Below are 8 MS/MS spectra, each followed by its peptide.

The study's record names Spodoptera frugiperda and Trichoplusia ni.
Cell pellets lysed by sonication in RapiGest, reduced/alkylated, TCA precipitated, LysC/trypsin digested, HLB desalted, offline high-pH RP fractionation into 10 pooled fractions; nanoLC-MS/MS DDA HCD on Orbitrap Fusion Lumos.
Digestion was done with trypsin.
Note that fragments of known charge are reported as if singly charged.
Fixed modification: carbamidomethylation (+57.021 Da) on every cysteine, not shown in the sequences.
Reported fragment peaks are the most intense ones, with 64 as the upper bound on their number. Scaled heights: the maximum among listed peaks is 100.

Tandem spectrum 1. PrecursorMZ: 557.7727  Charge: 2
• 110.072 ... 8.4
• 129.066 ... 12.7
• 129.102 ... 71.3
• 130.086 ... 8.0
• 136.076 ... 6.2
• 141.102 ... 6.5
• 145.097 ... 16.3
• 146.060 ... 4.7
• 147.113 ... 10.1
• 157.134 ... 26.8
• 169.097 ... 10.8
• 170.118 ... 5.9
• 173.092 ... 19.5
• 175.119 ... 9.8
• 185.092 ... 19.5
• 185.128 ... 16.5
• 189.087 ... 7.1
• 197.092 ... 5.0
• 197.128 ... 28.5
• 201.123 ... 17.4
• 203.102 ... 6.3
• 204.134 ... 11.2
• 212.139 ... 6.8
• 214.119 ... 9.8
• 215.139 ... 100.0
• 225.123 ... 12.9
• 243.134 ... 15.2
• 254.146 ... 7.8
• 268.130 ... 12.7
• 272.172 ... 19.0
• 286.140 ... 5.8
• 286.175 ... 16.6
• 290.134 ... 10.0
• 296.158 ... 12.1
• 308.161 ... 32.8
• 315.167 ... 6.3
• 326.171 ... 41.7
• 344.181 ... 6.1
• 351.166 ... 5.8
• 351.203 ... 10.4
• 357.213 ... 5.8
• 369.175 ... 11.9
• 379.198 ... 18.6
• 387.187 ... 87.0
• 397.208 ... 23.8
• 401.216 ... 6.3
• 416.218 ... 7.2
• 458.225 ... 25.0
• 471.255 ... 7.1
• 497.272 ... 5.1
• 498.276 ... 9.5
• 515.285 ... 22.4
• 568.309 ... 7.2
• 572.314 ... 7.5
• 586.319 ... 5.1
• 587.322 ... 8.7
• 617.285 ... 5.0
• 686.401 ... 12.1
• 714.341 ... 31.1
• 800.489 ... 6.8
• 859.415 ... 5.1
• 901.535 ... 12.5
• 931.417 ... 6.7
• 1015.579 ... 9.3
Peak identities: 175.119 is y1+ | 272.172 is y2+ | 401.216 is y3+ | 617.285 is y5+ | 185.128 is b2+ | 714.341 is b7+ | 254.146 is b3-H2O+ | 157.134 is a2+
Leading candidate: ALSEPTDEPR (strong, 90%)
Monoisotopic mass: 1113.5302 Da

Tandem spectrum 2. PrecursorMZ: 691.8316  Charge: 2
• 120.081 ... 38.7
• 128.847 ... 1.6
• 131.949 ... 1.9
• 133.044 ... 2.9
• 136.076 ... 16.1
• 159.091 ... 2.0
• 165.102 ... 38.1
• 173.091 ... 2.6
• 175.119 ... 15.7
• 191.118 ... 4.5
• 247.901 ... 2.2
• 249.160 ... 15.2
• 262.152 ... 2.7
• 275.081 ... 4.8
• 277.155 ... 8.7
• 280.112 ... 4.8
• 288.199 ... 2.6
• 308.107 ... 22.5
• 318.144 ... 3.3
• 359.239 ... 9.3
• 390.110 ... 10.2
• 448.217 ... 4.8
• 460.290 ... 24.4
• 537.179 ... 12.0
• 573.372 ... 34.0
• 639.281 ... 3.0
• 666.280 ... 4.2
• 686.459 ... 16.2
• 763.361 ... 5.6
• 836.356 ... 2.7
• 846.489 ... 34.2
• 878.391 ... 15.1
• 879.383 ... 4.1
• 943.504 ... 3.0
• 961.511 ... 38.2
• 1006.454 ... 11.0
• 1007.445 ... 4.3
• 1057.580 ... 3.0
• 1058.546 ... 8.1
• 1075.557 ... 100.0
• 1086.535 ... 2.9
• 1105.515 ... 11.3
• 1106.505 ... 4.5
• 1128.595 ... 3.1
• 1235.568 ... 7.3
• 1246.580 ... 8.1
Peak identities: 175.119 is y1+ | 288.199 is y2+ | 359.239 is y3+ | 460.290 is y4+ | 573.372 is y5+ | 686.459 is y6+ | 846.489 is y7+ | 961.511 is y8+ | 1075.557 is y9+ | 1235.568 is y10+ | 308.107 is b2+ | 537.179 is b4+ | 943.504 is y8-H2O+ | 1058.546 is y9-NH3+ | 280.112 is a2+ | 173.091 is int. TA | 275.081 is int. CN | 390.110 is int. CND | 120.081 is immonium F | 133.044 is immonium C(cam)
Leading candidate: FCNDCIITALR (very strong, 99%)
Monoisotopic mass: 1381.6482 Da

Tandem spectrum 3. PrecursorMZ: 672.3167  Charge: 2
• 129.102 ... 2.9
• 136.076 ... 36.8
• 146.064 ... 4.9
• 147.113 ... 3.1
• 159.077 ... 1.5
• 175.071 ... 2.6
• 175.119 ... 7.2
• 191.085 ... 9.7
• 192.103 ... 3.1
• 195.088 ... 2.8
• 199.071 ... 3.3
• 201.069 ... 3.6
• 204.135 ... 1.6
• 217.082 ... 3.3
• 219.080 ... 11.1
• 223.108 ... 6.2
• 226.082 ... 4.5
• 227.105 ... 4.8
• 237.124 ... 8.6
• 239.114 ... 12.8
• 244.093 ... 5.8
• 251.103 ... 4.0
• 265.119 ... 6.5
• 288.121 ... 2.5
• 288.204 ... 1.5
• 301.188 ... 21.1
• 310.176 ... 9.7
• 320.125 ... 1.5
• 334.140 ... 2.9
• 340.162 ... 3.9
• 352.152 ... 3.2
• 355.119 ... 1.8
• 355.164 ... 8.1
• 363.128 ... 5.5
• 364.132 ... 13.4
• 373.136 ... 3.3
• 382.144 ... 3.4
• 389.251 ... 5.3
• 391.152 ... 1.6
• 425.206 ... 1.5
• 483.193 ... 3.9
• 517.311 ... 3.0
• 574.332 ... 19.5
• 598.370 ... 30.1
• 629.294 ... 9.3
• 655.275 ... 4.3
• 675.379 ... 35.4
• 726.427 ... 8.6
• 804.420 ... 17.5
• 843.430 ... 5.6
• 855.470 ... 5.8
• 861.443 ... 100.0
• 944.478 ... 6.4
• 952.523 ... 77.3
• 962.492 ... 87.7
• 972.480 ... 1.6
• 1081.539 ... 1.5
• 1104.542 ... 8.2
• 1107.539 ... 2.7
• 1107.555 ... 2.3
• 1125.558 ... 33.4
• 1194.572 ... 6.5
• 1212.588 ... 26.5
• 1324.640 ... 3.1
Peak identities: 175.119 is y1+ | 288.204 is y2+ | 389.251 is y3+ | 517.311 is y4+ | 574.332 is y5+ | 675.379 is y6+ | 804.420 is y7+ | 861.443 is y8+ | 962.492 is y9+ | 1125.558 is y10+ | 1212.588 is y11+ | 219.080 is b2+ | 382.144 is b3+ | 483.193 is b4+ | 843.430 is y8-H2O+ | 944.478 is y9-H2O+ | 1107.539 is y10-H2O+ | 1194.572 is y11-H2O+ | 201.069 is b2-H2O+ | 364.132 is b3-H2O+ | 191.085 is a2+ | 159.077 is int. TG | 223.108 is int. SY-CO | 237.124 is int. YT-CO | 251.103 is int. SY | 265.119 is int. YT | 288.121 is int. TGE | 334.140 is int. SYT-H2O | 352.152 is int. SYT | 136.076 is immonium Y
Leading candidate: MSYTGETGQTIR (very strong, 99%)
Monoisotopic mass: 1342.6187 Da

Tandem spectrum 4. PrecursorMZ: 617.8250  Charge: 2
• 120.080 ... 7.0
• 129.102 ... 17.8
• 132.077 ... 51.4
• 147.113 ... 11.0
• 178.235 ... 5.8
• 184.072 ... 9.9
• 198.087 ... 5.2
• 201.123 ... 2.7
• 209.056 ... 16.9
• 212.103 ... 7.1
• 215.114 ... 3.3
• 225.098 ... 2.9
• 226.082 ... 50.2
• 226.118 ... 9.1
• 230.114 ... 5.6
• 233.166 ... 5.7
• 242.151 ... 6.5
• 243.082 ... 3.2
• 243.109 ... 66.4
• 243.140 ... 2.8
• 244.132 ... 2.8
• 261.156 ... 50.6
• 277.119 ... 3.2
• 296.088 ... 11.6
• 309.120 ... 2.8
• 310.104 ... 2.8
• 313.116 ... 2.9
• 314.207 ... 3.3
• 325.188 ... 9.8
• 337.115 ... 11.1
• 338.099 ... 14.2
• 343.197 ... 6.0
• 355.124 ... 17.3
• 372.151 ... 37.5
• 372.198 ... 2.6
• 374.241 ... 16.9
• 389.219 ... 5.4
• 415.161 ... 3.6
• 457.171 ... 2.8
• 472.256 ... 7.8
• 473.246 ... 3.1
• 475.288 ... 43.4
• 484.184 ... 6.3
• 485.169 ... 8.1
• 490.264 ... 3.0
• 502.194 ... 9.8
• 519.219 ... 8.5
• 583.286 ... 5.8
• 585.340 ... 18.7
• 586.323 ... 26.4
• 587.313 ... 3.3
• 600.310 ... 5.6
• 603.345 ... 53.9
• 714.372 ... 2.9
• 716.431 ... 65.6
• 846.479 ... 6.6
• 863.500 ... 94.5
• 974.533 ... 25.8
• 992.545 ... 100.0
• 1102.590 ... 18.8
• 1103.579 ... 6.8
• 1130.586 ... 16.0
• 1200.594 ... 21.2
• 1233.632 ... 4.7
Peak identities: 147.113 is y1+ | 261.156 is y2+ | 374.241 is y3+ | 475.288 is y4+ | 603.345 is y5+ | 716.431 is y6+ | 863.500 is y7+ | 992.545 is y8+ | 243.109 is b2+ | 372.151 is b3+ | 519.219 is b4+ | 129.102 is y1-H2O+ | 244.132 is y2-NH3+ | 585.340 is y5-H2O+ | 586.323 is y5-NH3+ | 846.479 is y7-NH3+ | 974.533 is y8-H2O+ | 1102.590 is y9-H2O+ | 1103.579 is y9-NH3+ | 225.098 is b2-H2O+ | 226.082 is b2-NH3+ | 355.124 is b3-NH3+ | 502.194 is b4-NH3+ | 215.114 is a2+ | 212.103 is int. QT-H2O | 230.114 is int. QT | 242.151 is int. IQ | 277.119 is int. EF | 325.188 is int. IQT-H2O | 343.197 is int. IQT | 389.219 is int. FIQ | 490.264 is int. FIQT | 120.080 is immonium F
Leading candidate: NQEFIQTINK (very strong, 99%)
Monoisotopic mass: 1233.6354 Da; Source protein: Plasminogen receptor (KT) (LOC113494319, A0A7E5VJA5)

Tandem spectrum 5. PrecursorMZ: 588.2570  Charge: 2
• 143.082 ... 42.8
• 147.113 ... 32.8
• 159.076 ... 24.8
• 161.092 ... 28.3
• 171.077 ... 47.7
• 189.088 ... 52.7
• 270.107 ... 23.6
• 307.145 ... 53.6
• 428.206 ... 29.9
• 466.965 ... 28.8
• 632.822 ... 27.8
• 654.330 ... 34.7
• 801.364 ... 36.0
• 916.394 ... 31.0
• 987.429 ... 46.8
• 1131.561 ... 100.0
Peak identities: 147.113 is y1+ | 307.145 is y2+ | 654.330 is y5+ | 801.364 is y6+ | 916.394 is y7+ | 987.429 is y8+ | 189.088 is b2+ | 171.077 is b2-H2O+ | 161.092 is a2+
Leading candidate: STADM[Oxidation]LSFCK (very strong, 99%)
Monoisotopic mass: 1174.4998 Da; Source protein: Protein disulfide-isomerase A5 (LOC113493919, A0A7E5VHF2)

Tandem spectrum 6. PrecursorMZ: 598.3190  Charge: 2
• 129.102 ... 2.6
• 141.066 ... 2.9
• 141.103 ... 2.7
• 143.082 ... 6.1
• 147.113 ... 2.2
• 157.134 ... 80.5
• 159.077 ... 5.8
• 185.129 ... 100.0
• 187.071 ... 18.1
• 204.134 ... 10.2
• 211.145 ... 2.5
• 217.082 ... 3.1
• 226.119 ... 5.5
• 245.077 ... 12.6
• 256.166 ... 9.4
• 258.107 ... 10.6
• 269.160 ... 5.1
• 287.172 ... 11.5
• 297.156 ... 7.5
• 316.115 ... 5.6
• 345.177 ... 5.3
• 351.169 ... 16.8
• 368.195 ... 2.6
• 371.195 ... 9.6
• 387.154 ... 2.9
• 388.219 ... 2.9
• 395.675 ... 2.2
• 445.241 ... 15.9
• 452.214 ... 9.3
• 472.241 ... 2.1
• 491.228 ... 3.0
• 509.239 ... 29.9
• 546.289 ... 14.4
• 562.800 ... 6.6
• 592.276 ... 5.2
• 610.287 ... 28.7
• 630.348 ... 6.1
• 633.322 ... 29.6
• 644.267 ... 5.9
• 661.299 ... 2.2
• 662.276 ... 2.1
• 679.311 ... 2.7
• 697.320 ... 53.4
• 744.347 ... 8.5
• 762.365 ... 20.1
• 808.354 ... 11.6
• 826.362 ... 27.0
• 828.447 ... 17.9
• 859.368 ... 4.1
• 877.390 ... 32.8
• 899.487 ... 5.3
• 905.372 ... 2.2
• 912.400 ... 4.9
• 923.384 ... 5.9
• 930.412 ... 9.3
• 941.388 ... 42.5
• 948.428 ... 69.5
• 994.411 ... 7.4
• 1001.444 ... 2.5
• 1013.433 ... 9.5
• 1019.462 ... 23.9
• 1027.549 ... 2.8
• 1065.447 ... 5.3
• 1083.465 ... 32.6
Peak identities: 147.113 is y1+ | 630.348 is y6+ | 828.447 is y8+ | 899.487 is y9+ | 1027.549 is y11+ | 562.800 is y12++ | 226.119 is b3+ | 297.156 is b4+ | 368.195 is b5+ | 129.102 is y1-H2O+ | 141.103 is a2+ | 269.160 is a4+
Leading candidate: APGAAPTPTLGDK (strong, 90%)
Monoisotopic mass: 1194.6245 Da; Source protein: Vacuolar protein sorting-associated protein 72 homolog (LOC113496967, A0A7E5VV77)

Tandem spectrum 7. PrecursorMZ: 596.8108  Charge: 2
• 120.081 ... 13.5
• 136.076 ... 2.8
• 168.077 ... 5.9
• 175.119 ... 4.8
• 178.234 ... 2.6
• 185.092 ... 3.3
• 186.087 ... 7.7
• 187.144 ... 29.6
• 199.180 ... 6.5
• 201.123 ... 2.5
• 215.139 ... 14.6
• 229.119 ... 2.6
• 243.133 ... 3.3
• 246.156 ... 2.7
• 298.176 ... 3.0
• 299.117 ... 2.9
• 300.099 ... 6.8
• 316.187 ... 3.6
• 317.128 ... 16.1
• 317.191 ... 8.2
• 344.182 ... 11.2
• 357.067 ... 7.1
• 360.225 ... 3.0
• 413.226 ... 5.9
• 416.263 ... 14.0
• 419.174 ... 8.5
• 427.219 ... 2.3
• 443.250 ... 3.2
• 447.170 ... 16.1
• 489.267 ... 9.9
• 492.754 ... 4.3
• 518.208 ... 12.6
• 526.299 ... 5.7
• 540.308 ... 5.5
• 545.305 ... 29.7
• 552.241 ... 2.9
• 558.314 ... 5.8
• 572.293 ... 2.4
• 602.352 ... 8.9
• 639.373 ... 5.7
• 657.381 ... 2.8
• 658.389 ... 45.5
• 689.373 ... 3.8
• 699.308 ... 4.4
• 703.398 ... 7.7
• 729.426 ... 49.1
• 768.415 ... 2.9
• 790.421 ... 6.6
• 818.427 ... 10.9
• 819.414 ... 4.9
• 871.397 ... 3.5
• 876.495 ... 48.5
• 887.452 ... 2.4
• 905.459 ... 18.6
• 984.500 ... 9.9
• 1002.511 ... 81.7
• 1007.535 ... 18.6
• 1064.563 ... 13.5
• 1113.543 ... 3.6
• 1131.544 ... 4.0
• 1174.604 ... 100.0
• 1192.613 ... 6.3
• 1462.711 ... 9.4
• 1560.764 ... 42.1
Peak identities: 175.119 is y1+ | 246.156 is y2+ | 317.191 is y3+ | 416.263 is y4+ | 545.305 is y5+ | 658.389 is y6+ | 729.426 is y7+ | 876.495 is y8+ | 1007.535 is y9+ | 1064.563 is y10+ | 186.087 is b2+ | 317.128 is b3+ | 168.077 is b2-H2O+ | 299.117 is b3-H2O+ | 300.099 is b3-NH3+ | 447.170 is b4-NH3+ | 518.208 is b5-NH3+ | 1192.613 is precursor+ | 120.081 is immonium F
Leading candidate: QGMFALEVAAR (very strong, 99%)
Monoisotopic mass: 1191.6070 Da; Source protein: Aminopeptidase (LOC113501529, A0A7E5WDK4)

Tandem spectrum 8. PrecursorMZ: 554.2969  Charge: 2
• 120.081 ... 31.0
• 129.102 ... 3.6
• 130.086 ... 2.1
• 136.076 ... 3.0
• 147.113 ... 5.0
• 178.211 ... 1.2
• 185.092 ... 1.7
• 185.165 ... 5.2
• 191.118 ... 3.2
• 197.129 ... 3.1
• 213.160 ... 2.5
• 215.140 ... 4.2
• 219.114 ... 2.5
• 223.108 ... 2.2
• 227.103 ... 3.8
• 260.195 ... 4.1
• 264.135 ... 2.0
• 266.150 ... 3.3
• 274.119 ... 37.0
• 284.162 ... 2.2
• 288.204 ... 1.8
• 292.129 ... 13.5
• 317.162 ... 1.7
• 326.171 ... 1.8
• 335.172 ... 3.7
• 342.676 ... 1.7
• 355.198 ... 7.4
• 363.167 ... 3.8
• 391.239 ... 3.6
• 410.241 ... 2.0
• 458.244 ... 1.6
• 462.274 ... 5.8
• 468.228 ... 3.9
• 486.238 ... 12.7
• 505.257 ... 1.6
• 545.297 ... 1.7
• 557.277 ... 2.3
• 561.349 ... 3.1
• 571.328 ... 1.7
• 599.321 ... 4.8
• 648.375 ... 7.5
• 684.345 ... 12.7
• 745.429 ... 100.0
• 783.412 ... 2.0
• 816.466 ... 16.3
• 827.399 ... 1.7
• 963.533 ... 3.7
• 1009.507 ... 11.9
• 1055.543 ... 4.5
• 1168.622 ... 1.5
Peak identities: 147.113 is y1+ | 260.195 is y2+ | 391.239 is y3+ | 462.274 is y4+ | 561.349 is y5+ | 648.375 is y6+ | 745.429 is y7+ | 816.466 is y8+ | 963.533 is y9+ | 292.129 is b3+ | 363.167 is b4+ | 129.102 is y1-H2O+ | 130.086 is y1-NH3+ | 274.119 is b3-H2O+ | 264.135 is a3+ | 335.172 is a4+ | 545.297 is precursor-H2O++ | 185.092 is int. PS | 191.118 is int. FA-CO | 219.114 is int. FA | 266.150 is int. PSV-H2O | 284.162 is int. PSV | 355.198 is int. APSV | 486.238 is int. PSVAM | 599.321 is int. PSVAMI | 120.081 is immonium F
Leading candidate: GSFAPSVAMIK (very strong, 99%)
Monoisotopic mass: 1106.5794 Da